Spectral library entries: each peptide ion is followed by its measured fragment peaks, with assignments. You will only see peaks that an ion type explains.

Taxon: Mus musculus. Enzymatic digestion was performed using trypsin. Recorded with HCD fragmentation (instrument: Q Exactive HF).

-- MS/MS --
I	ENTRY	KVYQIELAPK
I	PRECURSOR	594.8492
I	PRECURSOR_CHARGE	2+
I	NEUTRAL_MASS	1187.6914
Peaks
mass: 129.102, rel: 9999, id: y1-H2O
mass: 130.086, rel: 1400, id: y1-NH3
mass: 136.075, rel: 1285, id: Y immonium
mass: 147.112, rel: 2905, id: y1
mass: 211.143, rel: 241, id: b2-NH3
mass: 226.154, rel: 881, id: y2-H2O
mass: 244.164, rel: 3078, id: y2
mass: 315.201, rel: 327, id: y3
mass: 557.324, rel: 190, id: y5
mass: 632.366, rel: 213, id: b5
mass: 945.533, rel: 267, id: b8
mass: 961.533, rel: 718, id: y8
mass: 1060.601, rel: 236, id: y9
Est. probability: 0.99

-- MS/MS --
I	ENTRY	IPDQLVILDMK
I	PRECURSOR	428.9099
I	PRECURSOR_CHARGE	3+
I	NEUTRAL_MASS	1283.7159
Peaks
mass: 129.102, rel: 4799, id: y1-H2O
mass: 130.086, rel: 2317, id: y1-NH3
mass: 147.112, rel: 5112, id: y1
mass: 183.148, rel: 513, id: a2
mass: 260.141, rel: 621, id: y2-H2O
mass: 278.152, rel: 9037, id: y2
mass: 326.169, rel: 638, id: b3
mass: 341.144, rel: 9721, id: internal PDQ
mass: 342.200, rel: 3057, id: internal ILD
mass: 375.170, rel: 523, id: y3-H2O
mass: 393.179, rel: 3909, id: y3
mass: 426.233, rel: 1777, id: a4
mass: 437.199, rel: 490, id: b4-NH3
mass: 454.227, rel: 9999, id: b4
mass: 506.261, rel: 3621, id: y4
mass: 539.316, rel: 3215, id: a5
mass: 553.296, rel: 698, id: internal PDQLV
mass: 567.311, rel: 3696, id: b5
mass: 619.348, rel: 4241, id: y5
Est. probability: 0.99